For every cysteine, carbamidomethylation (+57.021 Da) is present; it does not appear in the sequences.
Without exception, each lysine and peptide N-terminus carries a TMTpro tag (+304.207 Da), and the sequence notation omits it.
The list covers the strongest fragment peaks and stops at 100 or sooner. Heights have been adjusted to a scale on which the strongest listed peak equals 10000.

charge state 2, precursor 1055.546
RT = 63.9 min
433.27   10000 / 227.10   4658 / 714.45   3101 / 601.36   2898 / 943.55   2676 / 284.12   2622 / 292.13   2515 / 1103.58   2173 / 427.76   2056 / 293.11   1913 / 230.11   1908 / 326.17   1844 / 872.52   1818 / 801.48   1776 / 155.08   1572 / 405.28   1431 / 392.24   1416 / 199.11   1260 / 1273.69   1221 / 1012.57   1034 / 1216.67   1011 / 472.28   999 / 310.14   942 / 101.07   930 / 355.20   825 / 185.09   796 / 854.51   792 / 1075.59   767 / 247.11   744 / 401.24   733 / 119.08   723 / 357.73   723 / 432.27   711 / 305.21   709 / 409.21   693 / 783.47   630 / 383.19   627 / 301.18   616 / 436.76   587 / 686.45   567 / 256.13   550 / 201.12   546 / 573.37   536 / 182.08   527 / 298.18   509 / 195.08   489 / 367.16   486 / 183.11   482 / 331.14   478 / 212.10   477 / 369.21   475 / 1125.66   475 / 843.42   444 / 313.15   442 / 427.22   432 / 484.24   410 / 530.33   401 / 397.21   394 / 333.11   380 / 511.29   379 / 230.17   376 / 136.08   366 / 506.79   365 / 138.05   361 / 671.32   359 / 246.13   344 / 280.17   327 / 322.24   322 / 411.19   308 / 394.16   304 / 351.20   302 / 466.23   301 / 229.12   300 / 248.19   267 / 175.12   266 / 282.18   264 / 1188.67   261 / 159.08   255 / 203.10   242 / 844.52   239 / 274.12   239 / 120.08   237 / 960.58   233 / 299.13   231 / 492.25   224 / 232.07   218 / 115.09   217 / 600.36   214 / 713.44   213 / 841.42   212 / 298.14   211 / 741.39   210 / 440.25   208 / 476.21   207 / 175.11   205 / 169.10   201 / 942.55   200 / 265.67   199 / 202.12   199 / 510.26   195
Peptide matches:
* QPALSAACLGPEVTTQY | very high, 99%
Modifications: only the fixed ones; Elemental formula: C86[13C]7H149N21[15N]2O30S; Calculated mass: 2109.0737 Da; Share of listed intensity explained: 74%; Backbone bonds with an ion: 13 of 16; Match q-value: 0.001; Source protein: Acylamino-acid-releasing enzyme (APEH, P13798); Location: 23-39; Species: Homo sapiens; Measured neutral mass: 2109.077 Da; Cleavage: one end was not made by the enzyme; Residues whose order the peaks leave open: P11-T14
Annotated peaks:
b1	433.27
internal-PE	227.10
b4	714.45
b3	601.36
b7	943.55
internal-GPE	284.12
y2-18	292.13
b8	1103.58
y2-17	293.11
internal-TQ	230.11
internal-PEV	326.17
b6	872.52
b5	801.48
internal-GP	155.08
a1	405.28
internal-PE-28	199.11
b10	1273.69
b9	1216.67
y2	310.14
imm. Q	101.07
internal-TT-18	185.09
b6-18	854.51
a8	1075.59
tag ion	305.21
b5-18	783.47
internal-GPEV	383.19
a4	686.45
internal-LS	201.12
a3	573.37
y1	182.08
internal-LS-18	183.11
internal-CLG	331.14
internal-TQ-18	212.10
internal-PALS	369.21
internal-PEVT	427.22
b2	530.33
internal-LGPE	397.21
internal-PALSAA	511.29
imm. Y	136.08
internal-CL-28	246.13
y3	411.19
y3-17	394.16
internal-EV	229.12
internal-PAL	282.18
a9	1188.67
internal-SA	159.08
internal-TT	203.10
a6	844.52
internal-CL	274.12
internal-AC	232.07
internal-PALSA	440.25
internal-TT-28	175.11
internal-PA	169.10
internal-TQ-28	202.12

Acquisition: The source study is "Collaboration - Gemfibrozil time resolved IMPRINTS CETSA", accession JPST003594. Material from Homo sapiens was analysed. Conditions of this sample: strain: PC3; fraction: 7. Digestion: trypsin. The instrument was Q Exactive, and the fragmentation method was HCD.